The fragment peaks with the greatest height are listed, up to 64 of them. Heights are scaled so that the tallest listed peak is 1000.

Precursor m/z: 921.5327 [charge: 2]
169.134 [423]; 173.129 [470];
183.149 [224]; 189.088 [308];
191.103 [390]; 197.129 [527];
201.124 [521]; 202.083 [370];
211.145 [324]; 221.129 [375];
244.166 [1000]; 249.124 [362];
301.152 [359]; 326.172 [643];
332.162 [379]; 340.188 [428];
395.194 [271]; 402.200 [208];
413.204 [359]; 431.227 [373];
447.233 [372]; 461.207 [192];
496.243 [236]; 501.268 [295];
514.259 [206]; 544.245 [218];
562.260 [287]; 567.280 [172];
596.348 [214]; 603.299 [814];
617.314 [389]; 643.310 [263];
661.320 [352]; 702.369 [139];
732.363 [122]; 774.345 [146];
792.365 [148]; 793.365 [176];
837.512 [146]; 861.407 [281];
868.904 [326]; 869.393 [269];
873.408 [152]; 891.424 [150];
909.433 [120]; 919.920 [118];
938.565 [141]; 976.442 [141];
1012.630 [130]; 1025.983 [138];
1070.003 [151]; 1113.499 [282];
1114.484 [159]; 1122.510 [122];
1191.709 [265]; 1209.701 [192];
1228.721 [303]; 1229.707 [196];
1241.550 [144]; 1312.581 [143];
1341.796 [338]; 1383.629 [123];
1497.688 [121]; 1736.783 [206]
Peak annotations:
a2: 173.129
b2: 201.124
y2: 244.166
b4: 402.200
b5: 501.268
y11: 1228.721
y12: 1341.796
Candidate peptides:
1. TVSNVLSETIQSILIPK (90%)
Monoisotopic mass: 1841.0510 Da | Intensity explained: 18% | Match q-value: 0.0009 | Protein match: Signal recognition particle receptor subunit alpha, putative (PF3D7_1366600, Q8ID42) | Protein positions: 335-351 | Organism: Plasmodium falciparum | Measured neutral mass: 1841.051 Da

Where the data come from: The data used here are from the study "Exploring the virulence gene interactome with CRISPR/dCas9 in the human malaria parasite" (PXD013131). The sample comes from Plasmodium falciparum 3D7. Conditions of this sample: strain: 3D7. Protease: trypsin. Acquired on Q Exactive HF-X with HCD.